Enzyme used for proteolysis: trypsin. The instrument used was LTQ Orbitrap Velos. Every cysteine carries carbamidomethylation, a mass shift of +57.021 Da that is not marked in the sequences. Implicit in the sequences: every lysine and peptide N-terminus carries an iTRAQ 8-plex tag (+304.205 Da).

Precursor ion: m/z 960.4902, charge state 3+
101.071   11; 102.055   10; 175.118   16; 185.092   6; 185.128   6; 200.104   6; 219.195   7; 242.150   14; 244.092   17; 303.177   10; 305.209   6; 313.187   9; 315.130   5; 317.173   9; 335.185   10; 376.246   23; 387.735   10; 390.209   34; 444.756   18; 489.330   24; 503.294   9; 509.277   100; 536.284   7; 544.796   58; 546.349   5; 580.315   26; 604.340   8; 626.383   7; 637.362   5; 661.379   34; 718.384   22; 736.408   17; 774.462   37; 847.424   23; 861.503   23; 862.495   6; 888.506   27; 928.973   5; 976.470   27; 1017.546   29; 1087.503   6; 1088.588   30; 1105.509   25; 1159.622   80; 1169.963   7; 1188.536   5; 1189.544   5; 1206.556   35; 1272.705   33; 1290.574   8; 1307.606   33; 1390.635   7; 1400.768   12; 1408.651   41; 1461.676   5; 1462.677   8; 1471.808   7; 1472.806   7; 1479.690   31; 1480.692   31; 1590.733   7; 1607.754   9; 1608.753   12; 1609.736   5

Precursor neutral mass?
Result 2878.449 Da; calc: (m/z − 1.00728) × 3.

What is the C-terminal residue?
It is arginine (R).

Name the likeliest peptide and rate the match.
AIGDINEAALQATTTEEENTLSQR, high, 99%

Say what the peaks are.
imm Q = 101.071, imm E = 102.055, y1 = 175.118, internal AL = 185.128, internal QA = 200.104, internal LQ = 242.150, internal NE = 244.092, y2 = 303.177, tag ion = 305.209, internal ALQ = 313.187, internal NEA = 315.130, b1 = 376.246, y3 = 390.209, b2 = 489.330, y4 = 503.294, b3 = 546.349, y5 = 604.340, b4 = 661.379, y6 = 718.384, b5 = 774.462, y7 = 847.424, b6 = 888.506, y8 = 976.470, b7 = 1017.546, y9-H2O = 1087.503, b8 = 1088.588, y9 = 1105.509, b9 = 1159.622, y10-H2O = 1188.536, y10-NH3 = 1189.544, y10 = 1206.556, b10 = 1272.705, y11-NH3 = 1290.574, y11 = 1307.606, y12-H2O = 1390.635, b11 = 1400.768, y12 = 1408.651, y13-H2O = 1461.676, y13-NH3 = 1462.677, b12 = 1471.808, b12 13C = 1472.806, y13 = 1479.690, y13 13C = 1480.692, y14-NH3 = 1590.733, y14 = 1607.754, y14 13C = 1608.753

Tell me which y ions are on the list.
y1, y2, y3, y4, y5, y6, y7, y8, y9, y10, y11, y12, y13 and y14.